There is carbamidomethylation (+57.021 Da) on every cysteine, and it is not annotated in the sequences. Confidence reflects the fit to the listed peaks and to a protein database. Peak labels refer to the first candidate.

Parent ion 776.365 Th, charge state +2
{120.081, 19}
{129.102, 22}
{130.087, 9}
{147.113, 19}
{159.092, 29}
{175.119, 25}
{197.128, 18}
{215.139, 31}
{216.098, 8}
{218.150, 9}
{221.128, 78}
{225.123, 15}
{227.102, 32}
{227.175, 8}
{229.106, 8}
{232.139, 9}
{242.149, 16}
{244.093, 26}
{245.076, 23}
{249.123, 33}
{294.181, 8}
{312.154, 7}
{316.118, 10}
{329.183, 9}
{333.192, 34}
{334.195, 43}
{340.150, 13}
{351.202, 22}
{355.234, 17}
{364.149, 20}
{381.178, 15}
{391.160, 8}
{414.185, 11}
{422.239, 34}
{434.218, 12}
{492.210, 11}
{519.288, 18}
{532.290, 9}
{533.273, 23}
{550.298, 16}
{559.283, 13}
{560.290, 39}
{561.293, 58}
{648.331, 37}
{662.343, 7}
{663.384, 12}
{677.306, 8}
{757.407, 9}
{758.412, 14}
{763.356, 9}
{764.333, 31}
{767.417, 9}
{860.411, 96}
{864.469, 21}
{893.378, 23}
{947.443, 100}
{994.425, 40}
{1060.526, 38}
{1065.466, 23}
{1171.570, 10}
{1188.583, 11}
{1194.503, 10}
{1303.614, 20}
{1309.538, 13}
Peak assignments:
imm F 120.08
y1+ 175.12
a2+ 221.13
b2+ 249.12
int QLS 329.18
b3+ 364.15
int FDQ 391.16
b4+ 492.21
y4+ 519.29
y5+ 648.33
y6+ 763.36
y7+ 860.41
y8+ 947.44
y9+ 1060.53
y10+ 1188.58
y11+ 1303.61
ID: TFDQLSPDESKER (confidence 99%)
PTMs: none | Intensity explained: 37% | Bond coverage: 9 of 12 | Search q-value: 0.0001 | Protein: Reticulocalbin-1 (Rcn1, Q05186) | Position in protein: 65-77 | Organism: Mus musculus | Precursor neutral mass: 1550.715 Da
Likely interfering peptide: ELDEATESNEAMGR, charge 2, m/z 776.33; its peaks: y2+ 232.14, y4+ 434.22, y6+ 677.31, y7+ 764.33, y8+ 893.38, y9+ 994.43, y10+ 1065.47, y11+ 1194.50, y12+ 1309.54

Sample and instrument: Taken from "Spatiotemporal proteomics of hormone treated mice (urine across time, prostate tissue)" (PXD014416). Sample: Mus musculus. Conditions of this sample: material: prostate; treatment: untreated; time: 8 weeks. Cleavage enzyme: trypsin. Measured on Q Exactive (HCD).